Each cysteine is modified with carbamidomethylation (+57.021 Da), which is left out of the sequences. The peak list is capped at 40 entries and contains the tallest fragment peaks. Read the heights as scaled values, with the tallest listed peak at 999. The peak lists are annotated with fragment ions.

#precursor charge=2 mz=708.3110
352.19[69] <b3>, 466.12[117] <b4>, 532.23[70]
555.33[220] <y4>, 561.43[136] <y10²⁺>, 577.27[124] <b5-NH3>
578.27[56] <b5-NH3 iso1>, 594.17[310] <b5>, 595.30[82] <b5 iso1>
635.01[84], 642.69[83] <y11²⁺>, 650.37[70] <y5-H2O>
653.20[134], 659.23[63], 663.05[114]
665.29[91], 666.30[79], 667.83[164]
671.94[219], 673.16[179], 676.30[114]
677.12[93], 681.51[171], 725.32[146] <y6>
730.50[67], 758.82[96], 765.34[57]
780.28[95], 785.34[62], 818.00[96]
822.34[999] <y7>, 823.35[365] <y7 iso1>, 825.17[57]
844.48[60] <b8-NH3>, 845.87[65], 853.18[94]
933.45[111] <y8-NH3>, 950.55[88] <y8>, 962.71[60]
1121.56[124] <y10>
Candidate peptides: {"MYGNQPGLTM(+15.99)CK": "secure, 99%"}
Modifications: oxidation on M10; Peptide ends: one end was not made by the enzyme

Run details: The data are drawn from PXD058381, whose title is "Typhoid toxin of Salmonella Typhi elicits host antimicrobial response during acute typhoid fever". Sampled organism(s): Homo sapiens. The sample: material: blood plasma, immunodepleted of 14 abundant proteins. For digestion, trypsin was used. Instrument used: LTQ Orbitrap Elite. Fragmentation used: CID. Low-resolution MS/MS; allow 0.5 m/z on fragment masses.